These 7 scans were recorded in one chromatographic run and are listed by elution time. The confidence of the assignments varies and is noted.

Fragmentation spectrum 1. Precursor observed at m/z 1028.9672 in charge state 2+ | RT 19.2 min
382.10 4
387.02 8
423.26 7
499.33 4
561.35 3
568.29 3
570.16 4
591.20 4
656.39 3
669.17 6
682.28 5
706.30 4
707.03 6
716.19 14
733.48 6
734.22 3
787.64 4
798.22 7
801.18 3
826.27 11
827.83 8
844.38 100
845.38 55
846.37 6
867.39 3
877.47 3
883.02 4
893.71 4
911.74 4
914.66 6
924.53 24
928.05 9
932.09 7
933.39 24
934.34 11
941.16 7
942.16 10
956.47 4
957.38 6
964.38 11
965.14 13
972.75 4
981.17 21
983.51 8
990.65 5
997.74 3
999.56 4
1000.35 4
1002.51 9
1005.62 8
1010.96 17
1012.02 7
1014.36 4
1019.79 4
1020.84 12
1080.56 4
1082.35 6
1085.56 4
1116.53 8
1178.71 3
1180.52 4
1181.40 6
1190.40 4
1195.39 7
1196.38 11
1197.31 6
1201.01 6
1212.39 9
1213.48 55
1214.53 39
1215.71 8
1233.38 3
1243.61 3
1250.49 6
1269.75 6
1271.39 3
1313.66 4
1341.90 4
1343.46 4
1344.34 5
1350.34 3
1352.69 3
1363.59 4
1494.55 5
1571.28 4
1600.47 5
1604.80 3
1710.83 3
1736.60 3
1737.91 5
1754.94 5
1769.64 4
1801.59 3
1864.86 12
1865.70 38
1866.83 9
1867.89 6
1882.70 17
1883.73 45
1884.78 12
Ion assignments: 387.02 = b4, 716.19 = y7, 826.27 = y9-H2O, 844.38 = y9, 845.38 = y9 iso1, 867.39 = b10-H2O, 964.38 = y21^2, 1020.84 = precursor-NH3^2, 1195.39 = b13-H2O, 1196.38 = b13-NH3, 1197.31 = b13-NH3 iso1, 1213.48 = b13, 1214.53 = b13 iso1, 1494.55 = b17-NH3, 1710.83 = b19, 1864.86 = b21-H2O, 1865.70 = b21-NH3, 1866.83 = b21-NH3 iso1, 1882.70 = b21
Plausible peptides:
1) EGSP(ox)GAEGSPGRDGAP(ox)GAKGDR: 0.25
2) EGSPGAEGSP(ox)GRDGAP(ox)GAKGDR: 0.05

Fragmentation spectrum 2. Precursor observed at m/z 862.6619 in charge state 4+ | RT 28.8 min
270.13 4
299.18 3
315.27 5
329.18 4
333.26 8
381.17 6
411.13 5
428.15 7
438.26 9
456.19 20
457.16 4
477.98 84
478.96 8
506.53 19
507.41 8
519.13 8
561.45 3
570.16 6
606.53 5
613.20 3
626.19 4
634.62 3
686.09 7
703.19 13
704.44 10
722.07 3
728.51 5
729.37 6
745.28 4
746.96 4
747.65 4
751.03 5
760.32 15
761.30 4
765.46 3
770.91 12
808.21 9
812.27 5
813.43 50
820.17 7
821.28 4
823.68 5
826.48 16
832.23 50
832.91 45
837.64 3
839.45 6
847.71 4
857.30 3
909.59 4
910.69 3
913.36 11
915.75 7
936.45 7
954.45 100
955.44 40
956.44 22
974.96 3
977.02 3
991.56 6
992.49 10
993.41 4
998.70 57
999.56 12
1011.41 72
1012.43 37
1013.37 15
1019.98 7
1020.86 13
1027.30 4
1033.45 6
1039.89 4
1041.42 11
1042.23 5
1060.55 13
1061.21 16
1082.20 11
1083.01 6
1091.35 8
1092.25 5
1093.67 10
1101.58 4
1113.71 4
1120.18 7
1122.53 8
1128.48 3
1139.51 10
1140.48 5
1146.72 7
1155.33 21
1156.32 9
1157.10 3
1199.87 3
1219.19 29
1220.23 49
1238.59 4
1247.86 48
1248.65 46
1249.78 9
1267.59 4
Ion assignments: no assignments
Plausible peptides: no peptide assigned

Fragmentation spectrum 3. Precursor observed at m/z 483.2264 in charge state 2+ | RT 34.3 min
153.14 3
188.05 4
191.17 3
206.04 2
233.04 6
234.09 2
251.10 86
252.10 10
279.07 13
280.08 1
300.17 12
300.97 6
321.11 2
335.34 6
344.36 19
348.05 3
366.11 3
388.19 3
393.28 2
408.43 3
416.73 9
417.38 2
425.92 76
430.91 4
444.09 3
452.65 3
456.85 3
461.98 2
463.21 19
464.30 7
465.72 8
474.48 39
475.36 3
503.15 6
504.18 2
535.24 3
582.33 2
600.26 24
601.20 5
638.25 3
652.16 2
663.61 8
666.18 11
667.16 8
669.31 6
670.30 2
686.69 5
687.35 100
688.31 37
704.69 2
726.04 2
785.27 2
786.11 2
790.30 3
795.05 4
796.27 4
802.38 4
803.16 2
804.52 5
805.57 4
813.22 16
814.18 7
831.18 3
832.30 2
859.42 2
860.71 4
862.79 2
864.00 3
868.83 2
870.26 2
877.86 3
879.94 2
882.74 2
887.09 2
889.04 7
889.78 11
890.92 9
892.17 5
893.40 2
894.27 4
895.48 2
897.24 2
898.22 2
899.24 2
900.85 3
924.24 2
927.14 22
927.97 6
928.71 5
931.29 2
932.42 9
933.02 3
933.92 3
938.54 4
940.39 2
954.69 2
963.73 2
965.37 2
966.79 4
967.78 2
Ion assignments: 153.14 = y1, 251.10 = a2, 279.07 = b2, 300.17 = y2, 344.36 = y5^2, 348.05 = b3-H2O, 366.11 = b3, 416.73 = y6-H2O^2, 425.92 = y6^2, 463.21 = y3, 464.30 = y3 iso1, 474.48 = precursor-H2O^2, 503.15 = b4, 504.18 = b4 iso1, 600.26 = y4, 601.20 = y4 iso1, 638.25 = a5, 666.18 = b5, 669.31 = y5-H2O, 687.35 = y5, 688.31 = y5 iso1, 813.22 = b6, 814.18 = b6 iso1
Plausible peptides:
1) DYSHYFK(+6): 0.99
Backbone bonds with an ion: 6 of 6
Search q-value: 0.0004
Protein's organism: Mus musculus
Order not shown by the fragments: none

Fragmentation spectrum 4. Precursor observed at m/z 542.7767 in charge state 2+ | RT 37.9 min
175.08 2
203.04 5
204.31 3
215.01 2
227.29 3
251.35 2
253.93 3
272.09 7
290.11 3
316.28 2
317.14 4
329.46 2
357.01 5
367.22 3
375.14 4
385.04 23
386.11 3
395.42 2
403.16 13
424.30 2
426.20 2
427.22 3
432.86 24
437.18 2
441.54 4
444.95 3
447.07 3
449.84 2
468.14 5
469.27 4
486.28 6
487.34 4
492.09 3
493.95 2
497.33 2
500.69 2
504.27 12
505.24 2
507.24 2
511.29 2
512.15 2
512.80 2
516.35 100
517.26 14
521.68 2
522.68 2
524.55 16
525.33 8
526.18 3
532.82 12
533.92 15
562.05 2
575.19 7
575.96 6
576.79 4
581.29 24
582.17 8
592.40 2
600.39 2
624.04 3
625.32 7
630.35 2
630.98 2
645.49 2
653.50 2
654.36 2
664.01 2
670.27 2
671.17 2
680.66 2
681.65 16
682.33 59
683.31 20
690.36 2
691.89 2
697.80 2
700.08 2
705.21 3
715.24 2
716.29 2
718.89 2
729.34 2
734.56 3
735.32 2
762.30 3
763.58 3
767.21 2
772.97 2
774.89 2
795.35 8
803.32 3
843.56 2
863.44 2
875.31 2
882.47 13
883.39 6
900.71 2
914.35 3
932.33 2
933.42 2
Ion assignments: 175.08 = a2, 203.04 = b2, 272.09 = b3-H2O, 290.11 = b3, 375.14 = a4, 385.04 = b4-H2O, 386.11 = b4-H2O iso1, 403.16 = b4, 432.86 = y8-H2O^2, 486.28 = b5-H2O, 504.27 = b5, 505.24 = b5 iso1, 507.24 = y4-NH3, 533.92 = precursor-H2O^2, 581.29 = y5, 582.17 = y5 iso1, 682.33 = y6, 683.31 = y6 iso1, 795.35 = y7, 803.32 = b8, 882.47 = y8, 883.39 = y8 iso1, 914.35 = b9-H2O, 932.33 = b9
Plausible peptides:
1) DSSITGELEK(+6): 0.99
Backbone bonds with an ion: 6 of 9
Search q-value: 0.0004
Protein's organism: Mus musculus
Order not shown by the fragments: D1-S2, G6-L8

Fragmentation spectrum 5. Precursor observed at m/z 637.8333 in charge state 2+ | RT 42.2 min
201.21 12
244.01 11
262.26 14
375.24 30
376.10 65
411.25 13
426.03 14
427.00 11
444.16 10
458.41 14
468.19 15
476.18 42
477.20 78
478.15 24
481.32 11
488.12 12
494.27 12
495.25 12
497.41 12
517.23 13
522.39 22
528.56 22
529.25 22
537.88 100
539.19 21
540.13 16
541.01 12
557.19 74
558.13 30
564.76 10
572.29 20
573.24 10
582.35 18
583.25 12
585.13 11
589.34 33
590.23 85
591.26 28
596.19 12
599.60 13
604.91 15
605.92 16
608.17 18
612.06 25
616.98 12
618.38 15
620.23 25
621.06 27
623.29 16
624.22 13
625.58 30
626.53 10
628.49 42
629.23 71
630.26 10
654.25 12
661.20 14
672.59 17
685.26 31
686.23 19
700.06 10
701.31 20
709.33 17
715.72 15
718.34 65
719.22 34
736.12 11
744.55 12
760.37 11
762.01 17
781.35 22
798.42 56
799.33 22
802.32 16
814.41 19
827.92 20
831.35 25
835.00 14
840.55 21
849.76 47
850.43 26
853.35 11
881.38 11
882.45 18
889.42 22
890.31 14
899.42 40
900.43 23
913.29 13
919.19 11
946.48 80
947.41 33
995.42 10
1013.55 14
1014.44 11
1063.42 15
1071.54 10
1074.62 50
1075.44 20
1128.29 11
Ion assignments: 201.21 = b2, 376.10 = y3, 444.16 = b4, 477.20 = y4, 478.15 = y4 iso1, 537.88 = y9^2, 557.19 = b5, 558.13 = b5 iso1, 572.29 = y5-H2O, 590.23 = y5, 591.26 = y5 iso1, 628.49 = precursor-H2O^2, 685.26 = b6, 701.31 = y6-NH3, 718.34 = y6, 719.22 = y6 iso1, 781.35 = b7-NH3, 798.42 = b7, 799.33 = b7 iso1, 814.41 = y7-NH3, 831.35 = y7, 881.38 = b8-H2O, 882.45 = b8-NH3, 899.42 = b8, 900.43 = b8 iso1, 946.48 = y8, 947.41 = y8 iso1, 1013.55 = b9, 1014.44 = b9 iso1, 1074.62 = y9, 1075.44 = y9 iso1
Plausible peptides:
1) SLQDLQLTNN(deam)K: 0.85
2) SLQDLQLTN(deam)NK: 0.10
Backbone bonds with an ion: 8 of 10
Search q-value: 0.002
Protein's organism: Mus musculus
Order not shown by the fragments: S1-L2, N10-K11

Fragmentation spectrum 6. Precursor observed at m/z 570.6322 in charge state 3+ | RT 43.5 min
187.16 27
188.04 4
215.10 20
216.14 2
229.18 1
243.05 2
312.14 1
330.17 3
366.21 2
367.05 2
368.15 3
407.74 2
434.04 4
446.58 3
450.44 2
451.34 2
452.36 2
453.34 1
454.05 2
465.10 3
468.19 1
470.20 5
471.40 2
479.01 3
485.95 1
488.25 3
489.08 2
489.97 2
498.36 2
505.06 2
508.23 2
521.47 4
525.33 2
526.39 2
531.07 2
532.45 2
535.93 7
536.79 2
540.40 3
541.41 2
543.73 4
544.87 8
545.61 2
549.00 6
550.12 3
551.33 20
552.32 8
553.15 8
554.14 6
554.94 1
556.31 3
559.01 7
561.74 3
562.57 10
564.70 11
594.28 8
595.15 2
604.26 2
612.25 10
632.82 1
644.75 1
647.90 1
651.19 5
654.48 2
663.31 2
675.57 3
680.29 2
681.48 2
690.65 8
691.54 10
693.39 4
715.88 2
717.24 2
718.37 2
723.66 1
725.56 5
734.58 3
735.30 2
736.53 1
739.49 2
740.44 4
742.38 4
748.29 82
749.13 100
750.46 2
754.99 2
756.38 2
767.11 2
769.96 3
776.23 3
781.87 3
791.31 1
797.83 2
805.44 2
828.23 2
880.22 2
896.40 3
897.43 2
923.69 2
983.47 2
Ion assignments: 187.16 = a2, 215.10 = b2, 330.17 = b3, 488.25 = b5, 564.70 = precursor-H2O^3, 594.28 = y5, 595.15 = y5 iso1, 612.25 = y10^2, 651.19 = b6, 693.39 = y6, 748.29 = y13^2, 797.83 = y14^2
Plausible peptides:
1) DVDSAYMTK(+6)VELQAK(+6): 0.99
Backbone bonds with an ion: 7 of 14
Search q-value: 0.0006
Protein's organism: Mus musculus
Order not shown by the fragments: S4-A5, M7-K9, E11-K15

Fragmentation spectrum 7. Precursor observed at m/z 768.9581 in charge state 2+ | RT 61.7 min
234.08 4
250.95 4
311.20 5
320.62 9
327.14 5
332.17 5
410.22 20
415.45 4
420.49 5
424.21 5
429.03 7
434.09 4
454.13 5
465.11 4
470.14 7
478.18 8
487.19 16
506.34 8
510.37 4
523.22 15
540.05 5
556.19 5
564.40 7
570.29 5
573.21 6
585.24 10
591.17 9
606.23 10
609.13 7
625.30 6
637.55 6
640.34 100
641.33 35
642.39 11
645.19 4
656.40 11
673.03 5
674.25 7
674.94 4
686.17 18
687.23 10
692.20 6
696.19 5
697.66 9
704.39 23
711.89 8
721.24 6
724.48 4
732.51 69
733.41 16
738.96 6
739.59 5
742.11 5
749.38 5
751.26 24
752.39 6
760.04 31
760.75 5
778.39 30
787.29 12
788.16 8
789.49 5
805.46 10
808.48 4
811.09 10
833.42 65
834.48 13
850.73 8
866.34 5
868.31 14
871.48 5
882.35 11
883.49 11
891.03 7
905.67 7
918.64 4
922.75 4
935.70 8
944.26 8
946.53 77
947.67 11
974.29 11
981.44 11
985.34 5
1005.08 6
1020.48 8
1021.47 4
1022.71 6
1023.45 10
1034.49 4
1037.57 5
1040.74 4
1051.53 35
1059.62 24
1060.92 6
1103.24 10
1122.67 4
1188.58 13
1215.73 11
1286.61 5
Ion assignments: 332.17 = b3-H2O, 478.18 = b4, 564.40 = y5, 573.21 = b5-H2O, 591.17 = b5, 704.39 = b6, 732.51 = y7, 733.41 = y7 iso1, 760.04 = precursor-H2O^2, 787.29 = b7-H2O, 805.46 = b7, 833.42 = y8, 834.48 = y8 iso1, 946.53 = y9, 947.67 = y9 iso1, 1059.62 = y10
Plausible peptides:
1) YSVQLLTPANLLAK(+6): 0.99
Backbone bonds with an ion: 5 of 13
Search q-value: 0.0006
Order not shown by the fragments: Y1-Q4, P8-A9, N10-K14

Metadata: The origin of the sample is Mus musculus. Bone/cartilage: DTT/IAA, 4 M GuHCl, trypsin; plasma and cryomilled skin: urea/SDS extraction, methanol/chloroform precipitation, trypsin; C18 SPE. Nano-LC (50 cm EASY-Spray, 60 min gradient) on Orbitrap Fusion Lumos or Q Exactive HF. Recorded for this sample: treatment: pulsed SILAC heavy lysine diet. The digesting enzyme was trypsin. Fragmentation was done with CID. The fragment scans are low resolution (about ±0.5 m/z).